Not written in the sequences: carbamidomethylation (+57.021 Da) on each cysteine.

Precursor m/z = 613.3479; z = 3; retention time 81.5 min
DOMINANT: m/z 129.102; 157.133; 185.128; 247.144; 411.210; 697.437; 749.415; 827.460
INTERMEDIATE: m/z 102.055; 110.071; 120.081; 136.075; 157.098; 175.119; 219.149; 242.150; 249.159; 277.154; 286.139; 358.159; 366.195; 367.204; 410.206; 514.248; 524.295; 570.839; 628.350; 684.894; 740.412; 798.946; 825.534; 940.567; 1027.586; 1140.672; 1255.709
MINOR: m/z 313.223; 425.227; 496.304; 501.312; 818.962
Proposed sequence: AIGVELDLSDKPVGLGVR (very strong)
Mods: none | Chemical formula: C81H140N22O26 | Calculated mass: 1837.0309 Da | Precursor error: -4.9 ppm | Neutral mass: 1837.022 Da | Residues the ladder does not order: A1-I2, S9-D10, P12-V13, G14-V17
Ion assignments: 102.055 (Imm-E), 129.102 (int(GV-CO)), 157.098 (int(GV)), 157.133 (a(2)+), 175.119 (y(1)+), 185.128 (b(2)+), 242.150 (b(3)+), 286.139 (int(GVE)), 358.159 (int(ELD)), 501.312 (y(5)+), 570.839 (y(11)++), 628.350 (y(12)++), 684.894 (y(13)++), 697.437 (y(7)+), 740.412 (y(14)-H2O++), 749.415 (y(14)++), 798.946 (y(15)++), 825.534 (y(8)+), 827.460 (y(16)++), 1027.586 (y(10)+), 1140.672 (y(11)+), 1255.709 (y(12)+)

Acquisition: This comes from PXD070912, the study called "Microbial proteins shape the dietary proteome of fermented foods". Recorded for this sample: material: tempeh; extract: SDS lysate, S-Trap tryptic peptides. Peptides were produced with trypsin as the protease. Instrument: Orbitrap Exploris 480, HCD.